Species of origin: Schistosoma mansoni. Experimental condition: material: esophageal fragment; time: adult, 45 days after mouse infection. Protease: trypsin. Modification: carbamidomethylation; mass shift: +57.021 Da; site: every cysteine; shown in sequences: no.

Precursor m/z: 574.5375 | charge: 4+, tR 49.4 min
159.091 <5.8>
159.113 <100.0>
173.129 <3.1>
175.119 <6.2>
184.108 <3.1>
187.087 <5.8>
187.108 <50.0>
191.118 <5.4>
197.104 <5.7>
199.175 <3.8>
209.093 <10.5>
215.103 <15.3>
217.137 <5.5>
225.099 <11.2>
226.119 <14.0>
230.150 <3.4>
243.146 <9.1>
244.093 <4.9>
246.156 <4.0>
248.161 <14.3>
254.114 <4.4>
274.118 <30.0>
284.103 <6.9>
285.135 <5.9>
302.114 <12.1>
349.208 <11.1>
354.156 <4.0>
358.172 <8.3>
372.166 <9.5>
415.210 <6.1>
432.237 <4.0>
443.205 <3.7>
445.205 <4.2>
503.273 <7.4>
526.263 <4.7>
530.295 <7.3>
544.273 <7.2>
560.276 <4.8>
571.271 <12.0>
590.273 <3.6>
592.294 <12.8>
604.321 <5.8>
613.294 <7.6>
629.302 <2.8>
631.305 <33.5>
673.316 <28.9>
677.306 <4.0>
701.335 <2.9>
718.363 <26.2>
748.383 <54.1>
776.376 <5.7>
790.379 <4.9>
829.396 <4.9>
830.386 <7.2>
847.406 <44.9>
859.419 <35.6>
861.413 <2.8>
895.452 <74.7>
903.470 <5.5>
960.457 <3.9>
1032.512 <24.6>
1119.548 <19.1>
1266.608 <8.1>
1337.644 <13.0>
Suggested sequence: SVNKDSIDVAFSHFGVNETTK, 0.99
Error: +1.3 ppm; Share of listed intensity explained: 65%; Cleavages seen: 14 of 20; From protein: Rab GDP dissociation inhibitor (G4VC25)
What each peak is:
248.161 y2
349.208 y3
592.294 y5
748.383 y7
895.452 y8
1032.512 y9
1119.548 y10
560.276 y10 2+
1266.608 y11
1337.644 y12
776.376 y14 2+
187.108 b2
544.273 b5
631.305 b6
859.419 b8
230.150 y2-H2O
526.263 b5-H2O
613.294 b6-H2O
159.113 a2
197.104 internal SH-CO
215.103 internal DV
225.099 internal SH
243.146 internal NK
244.093 internal NE
285.135 internal HF
354.156 internal FSH-H2O
358.172 internal NKD
372.166 internal FSH
443.205 internal AFSH
445.205 internal NKDS
Probable second peptide in the scan: DWENTAWAR (2+), giving y1 175.119, y2 246.156, b2 302.114, y3 432.237, y4 503.273, y5 604.321, y6 718.363, y7 847.406